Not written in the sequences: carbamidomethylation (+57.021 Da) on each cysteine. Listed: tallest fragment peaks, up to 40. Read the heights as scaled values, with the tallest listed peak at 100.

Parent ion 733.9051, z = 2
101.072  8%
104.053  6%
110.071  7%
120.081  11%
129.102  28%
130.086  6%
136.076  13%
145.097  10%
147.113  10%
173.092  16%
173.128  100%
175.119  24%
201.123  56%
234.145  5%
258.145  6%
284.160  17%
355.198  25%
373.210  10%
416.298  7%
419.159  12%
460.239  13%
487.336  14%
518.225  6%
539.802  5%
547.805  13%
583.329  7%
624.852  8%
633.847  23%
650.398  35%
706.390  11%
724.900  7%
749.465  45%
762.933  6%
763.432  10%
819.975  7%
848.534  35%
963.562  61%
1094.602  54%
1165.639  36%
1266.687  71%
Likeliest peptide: TVTAMDVVYALKR
Match probability: 99%
Elemental formula: C65H111N17O19S | Monoisotopic mass: 1465.7963 Da | Precursor mass error: -0.4 ppm | Bond coverage: 10 of 12 | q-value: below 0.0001 | Precursor neutral mass: 1465.796 Da | Stretches of unproven order: T1-V2, L11-K12
Fragment assignments:
y1 175.119
y3 416.298
y4 487.336
y5 650.398
y6 749.465
y7 848.534
y8 963.562
y9 1094.602
y9 2+ 547.805
y10 1165.639
y10 2+ 583.329
y11 1266.687
y11 2+ 633.847
b2 201.123
b4 373.210
b3-H2O 284.160
b4-H2O 355.198
a2 173.128
precursor-H2O 2+ 724.900
int(TA-CO) 145.097
int(TA) 173.092
int(TAMD) 419.159
immonium M 104.053
immonium Y 136.076

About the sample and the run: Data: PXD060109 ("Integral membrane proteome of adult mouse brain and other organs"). This sample is of Mus musculus origin. Sample details: genotype: wild type; material: forebrain; extract: integral membrane fraction (carbonate-extracted); time: adult. Digestion enzyme: trypsin.